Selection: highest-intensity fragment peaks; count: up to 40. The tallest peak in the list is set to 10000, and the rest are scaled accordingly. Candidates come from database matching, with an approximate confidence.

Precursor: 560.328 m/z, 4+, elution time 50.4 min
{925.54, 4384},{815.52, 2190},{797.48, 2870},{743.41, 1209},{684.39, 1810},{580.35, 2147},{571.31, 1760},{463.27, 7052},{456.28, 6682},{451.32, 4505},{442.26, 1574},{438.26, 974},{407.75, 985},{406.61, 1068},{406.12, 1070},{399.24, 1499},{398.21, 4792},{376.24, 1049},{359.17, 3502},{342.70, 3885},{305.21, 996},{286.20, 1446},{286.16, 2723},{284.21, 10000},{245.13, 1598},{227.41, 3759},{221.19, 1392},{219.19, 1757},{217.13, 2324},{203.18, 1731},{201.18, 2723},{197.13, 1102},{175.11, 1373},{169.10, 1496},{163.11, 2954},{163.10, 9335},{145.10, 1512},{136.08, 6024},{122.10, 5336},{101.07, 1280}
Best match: (itraq8)-HELLQPFNVLYEK(itraq8) - 0.90
Molecular formula: C91[13C]14H164N24[15N]2O27
Calculated monoisotopic mass: 2237.2670 Da
Backbone bonds with an ion: 8 of 12
Protein: Proliferation-associated protein 2G4 (PA2G4, A0A452DZ57)
Position in protein: 299-311
Measured neutral mass: 2237.283 Da
Order not fixed by the main ion series: P6-L10
Assignments:
- 101.07: Imm-Q
- 136.08: Imm-Y
- 286.16: b2^2+
- 305.21: tag ion
- 342.70: b3^2+
- 399.24: b4^2+
- 442.26: b1
- 451.32: y1
- 463.27: b5^2+
- 571.31: b2
- 580.35: y2
- 684.39: b3
- 743.41: y3
- 797.48: b4
- 925.54: b5

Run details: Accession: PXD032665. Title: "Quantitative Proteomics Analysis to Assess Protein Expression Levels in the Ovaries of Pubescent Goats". The biological source of the sample is Capra hircus. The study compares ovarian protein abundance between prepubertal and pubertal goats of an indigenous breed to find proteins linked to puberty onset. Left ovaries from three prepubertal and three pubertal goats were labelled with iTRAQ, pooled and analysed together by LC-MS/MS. Conditions of this sample: strain: Anhui white goat; material: ovary; itraq mix: prepubertal and pubertal ovaries. Protease: trypsin. Data were collected on Q Exactive HF.